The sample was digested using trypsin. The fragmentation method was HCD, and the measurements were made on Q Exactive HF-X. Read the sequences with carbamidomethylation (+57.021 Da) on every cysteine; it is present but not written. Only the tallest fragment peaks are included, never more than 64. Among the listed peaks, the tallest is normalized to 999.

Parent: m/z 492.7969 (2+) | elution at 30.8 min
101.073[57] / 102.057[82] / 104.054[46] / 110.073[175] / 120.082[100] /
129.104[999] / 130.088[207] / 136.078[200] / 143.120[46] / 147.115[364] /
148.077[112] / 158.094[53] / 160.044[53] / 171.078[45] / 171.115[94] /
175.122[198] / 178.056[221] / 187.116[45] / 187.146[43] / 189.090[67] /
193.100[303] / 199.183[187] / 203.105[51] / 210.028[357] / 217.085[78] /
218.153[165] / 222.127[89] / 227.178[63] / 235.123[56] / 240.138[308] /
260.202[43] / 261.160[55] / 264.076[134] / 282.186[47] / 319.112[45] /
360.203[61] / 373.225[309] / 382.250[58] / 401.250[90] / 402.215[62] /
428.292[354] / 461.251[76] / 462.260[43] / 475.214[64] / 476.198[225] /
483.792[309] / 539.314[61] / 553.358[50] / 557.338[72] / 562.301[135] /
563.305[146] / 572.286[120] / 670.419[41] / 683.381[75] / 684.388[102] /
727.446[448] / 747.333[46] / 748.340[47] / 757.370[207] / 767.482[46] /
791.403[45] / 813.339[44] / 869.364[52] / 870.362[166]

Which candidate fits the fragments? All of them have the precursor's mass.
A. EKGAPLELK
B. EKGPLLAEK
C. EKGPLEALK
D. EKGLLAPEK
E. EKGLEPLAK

E = EKGLEPLAK. Matched fragment ions of the b and y series: 4 for A, 3 for B, 4 for C, 4 for D and 6 for E.

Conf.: firm, 99%
Fragment ions: 102.057 -> a1 | 129.104 -> y1-H2O | 130.088 -> y1-NH3 | 147.115 -> y1 | 218.153 -> y2 | 240.138 -> b2-H2O | 282.186 -> int. PLA | 428.292 -> y4 | 483.792 -> parent-H2O++ | 557.338 -> y5 | 670.419 -> y6 | 727.446 -> y7